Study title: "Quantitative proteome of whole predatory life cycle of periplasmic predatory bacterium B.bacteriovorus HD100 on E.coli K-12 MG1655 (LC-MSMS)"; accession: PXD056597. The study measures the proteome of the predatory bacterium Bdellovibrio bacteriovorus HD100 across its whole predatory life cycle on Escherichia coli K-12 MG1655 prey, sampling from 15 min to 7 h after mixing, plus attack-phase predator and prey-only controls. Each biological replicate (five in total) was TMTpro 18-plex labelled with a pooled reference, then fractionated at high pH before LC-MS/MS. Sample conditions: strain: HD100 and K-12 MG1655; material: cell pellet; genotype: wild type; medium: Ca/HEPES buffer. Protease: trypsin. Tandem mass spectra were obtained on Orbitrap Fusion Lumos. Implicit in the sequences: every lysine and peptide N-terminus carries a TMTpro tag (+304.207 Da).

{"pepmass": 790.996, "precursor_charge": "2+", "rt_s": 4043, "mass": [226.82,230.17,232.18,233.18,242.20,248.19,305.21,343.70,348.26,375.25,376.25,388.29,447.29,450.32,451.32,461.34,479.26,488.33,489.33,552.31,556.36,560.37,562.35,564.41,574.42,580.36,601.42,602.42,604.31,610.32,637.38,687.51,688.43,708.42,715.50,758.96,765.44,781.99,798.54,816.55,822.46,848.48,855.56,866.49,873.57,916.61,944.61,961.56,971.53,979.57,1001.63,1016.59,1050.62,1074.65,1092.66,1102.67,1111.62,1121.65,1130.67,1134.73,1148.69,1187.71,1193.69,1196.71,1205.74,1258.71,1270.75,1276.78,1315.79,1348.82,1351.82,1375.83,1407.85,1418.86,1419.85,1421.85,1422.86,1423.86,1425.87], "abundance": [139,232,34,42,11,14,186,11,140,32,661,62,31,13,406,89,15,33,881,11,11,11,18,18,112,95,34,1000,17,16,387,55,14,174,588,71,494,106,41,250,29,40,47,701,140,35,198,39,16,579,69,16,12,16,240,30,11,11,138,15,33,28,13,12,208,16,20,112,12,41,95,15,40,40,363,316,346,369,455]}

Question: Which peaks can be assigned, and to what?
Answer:
  305.21 cleaved tag
  348.26 a1
  376.25 b1
  451.32 y1
  461.34 a2
  489.33 b2
  562.35 y2-H2O
  574.42 a3
  580.36 y2
  602.42 b3
  637.38 y3
  687.51 a4
  708.42 y4
  715.50 b4
  765.44 y5
  781.99 prec-H2O^2
  798.54 b5-H2O
  816.55 b5
  848.48 y6-H2O
  855.56 b6-H2O
  866.49 y6
  873.57 b6
  916.61 a7
  944.61 b7
  961.56 y7-H2O
  979.57 y7
  1001.63 b8
  1074.65 y8-H2O
  1092.66 y8
  1102.67 a9
  1130.67 b9
  1205.74 y9

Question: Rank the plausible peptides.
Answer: ALIITGAGEK
Chance of being right: 0.99